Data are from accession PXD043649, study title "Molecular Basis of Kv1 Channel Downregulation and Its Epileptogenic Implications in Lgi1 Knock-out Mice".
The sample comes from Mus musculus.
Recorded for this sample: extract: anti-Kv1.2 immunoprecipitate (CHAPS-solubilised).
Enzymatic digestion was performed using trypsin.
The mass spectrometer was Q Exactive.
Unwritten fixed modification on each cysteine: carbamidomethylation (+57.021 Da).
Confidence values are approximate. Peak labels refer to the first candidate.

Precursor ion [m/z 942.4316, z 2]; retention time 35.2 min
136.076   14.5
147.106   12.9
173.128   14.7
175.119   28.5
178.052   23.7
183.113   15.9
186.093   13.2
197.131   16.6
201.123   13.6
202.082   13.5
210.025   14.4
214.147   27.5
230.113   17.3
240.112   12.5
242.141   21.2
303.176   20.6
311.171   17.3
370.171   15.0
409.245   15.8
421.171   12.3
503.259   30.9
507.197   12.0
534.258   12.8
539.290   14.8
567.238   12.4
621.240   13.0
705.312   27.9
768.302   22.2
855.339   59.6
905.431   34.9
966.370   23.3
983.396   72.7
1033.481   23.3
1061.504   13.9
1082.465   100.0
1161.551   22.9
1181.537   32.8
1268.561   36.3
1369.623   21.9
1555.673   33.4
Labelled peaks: 1082.465 is y9+; 983.396 is y8+; 855.339 is y7+; 1268.561 is y11+; 1555.673 is y14+; 1181.537 is y10+; 966.370 is y8-NH3+; 768.302 is y6+; 1369.623 is y12+; 230.113 is internal-TQ; 311.171 is b3-H2O+; 183.113 is b2-H2O+; 173.128 is a2+; 201.123 is b2+; 621.240 is y5+; 507.197 is y4+
Plausible peptides:
* VTQGT(fo)TSVVQSFNRGDC 0.85
Molecular formula: C76H122N24O30S; Intensity explained: 53%; Bonds covered: 11 of 16